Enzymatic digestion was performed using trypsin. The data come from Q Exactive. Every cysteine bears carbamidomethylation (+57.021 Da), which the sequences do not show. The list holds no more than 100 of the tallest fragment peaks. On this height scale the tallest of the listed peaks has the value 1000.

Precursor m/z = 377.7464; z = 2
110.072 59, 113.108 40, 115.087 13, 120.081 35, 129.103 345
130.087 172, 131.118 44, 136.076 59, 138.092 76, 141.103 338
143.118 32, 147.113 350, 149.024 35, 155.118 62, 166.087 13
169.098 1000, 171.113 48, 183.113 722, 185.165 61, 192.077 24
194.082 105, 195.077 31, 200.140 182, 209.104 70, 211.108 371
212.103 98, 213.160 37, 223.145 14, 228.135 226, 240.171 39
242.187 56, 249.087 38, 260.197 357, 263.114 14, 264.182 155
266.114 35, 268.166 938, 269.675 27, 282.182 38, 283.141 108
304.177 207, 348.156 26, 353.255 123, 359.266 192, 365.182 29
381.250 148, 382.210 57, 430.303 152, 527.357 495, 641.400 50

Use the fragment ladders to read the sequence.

For the precursor at m/z 377.7464 in charge state 2+, the neutral mass is 753.478 Da.

y series from the C-terminal end, starting value H2O + H+ (19.018):
y1 147.113: +128.095 = K
y2 260.197: +113.084 = L/I
y3 359.266: +99.069 = V
y4 430.303: +71.037 = A
y5 527.357: +97.054 = P
y6 641.400: +114.043 = N
MH+ minus the last y ion: 113.09 = L/I

This spectrum was matched to LNPAVLK, which has a computed mass of 753.475 Da. Caveat: nothing in these steps tells L from I.

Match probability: 0.99
Labelled peaks: {"129.103": "y1-H2O", "130.087": "y1-NH3", "147.113": "y1", "200.140": "a2", "211.108": "b2-NH3", "228.135": "b2", "242.187": "y2-H2O", "260.197": "y2", "264.182": "y5 2+", "268.166": "internal PAV", "283.141": "internal NPA", "359.266": "y3", "381.250": "internal PAVL", "382.210": "internal NPAV", "430.303": "y4", "527.357": "y5", "641.400": "y6"}